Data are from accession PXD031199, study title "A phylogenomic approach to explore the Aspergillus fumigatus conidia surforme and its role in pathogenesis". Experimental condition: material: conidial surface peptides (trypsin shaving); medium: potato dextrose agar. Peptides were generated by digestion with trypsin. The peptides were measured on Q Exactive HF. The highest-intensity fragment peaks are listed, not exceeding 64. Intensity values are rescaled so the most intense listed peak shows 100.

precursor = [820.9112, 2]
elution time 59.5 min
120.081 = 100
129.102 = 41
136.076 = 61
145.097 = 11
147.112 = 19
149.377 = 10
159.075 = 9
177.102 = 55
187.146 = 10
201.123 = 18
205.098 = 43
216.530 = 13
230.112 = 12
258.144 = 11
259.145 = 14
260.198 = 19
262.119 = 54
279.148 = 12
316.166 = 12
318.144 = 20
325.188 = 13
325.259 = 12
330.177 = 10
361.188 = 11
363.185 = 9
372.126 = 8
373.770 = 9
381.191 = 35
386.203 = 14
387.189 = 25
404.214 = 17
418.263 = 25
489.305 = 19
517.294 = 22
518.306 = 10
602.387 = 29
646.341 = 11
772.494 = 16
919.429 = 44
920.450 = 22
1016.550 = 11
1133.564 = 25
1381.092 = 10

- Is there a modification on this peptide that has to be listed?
  No, nothing to report.

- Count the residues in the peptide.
  15 residues.

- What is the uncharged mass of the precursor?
  A neutral mass of 1639.808 Da follows from (m/z − 1.00728) × 2.

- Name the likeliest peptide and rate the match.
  {"GFGFVTLGSEELQEK": "98%"}

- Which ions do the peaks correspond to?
  - 147.112: y1
- 404.214: y3
- 517.294: y4
- 646.341: y5
- 919.429: y8
- 1133.564: y10
- 205.098: b2
- 262.119: b3
- 129.102: y1-H2O
- 258.144: y2-H2O
- 386.203: y3-H2O
- 387.189: y3-NH3
- 177.102: a2
- 201.123: VT internal
- 120.081: Imm-F

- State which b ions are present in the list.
  b2 and b3.

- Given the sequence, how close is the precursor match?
  m/z calculated: 820.9120. Resulting error: -0.9 ppm.

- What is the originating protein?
  28 kDa ribonucleoprotein, chloroplastic (ALT_6542, A0AAN4PS04, Aspergillus lentulus), residues 286 to 300; it is shared, with other genes numbering 2.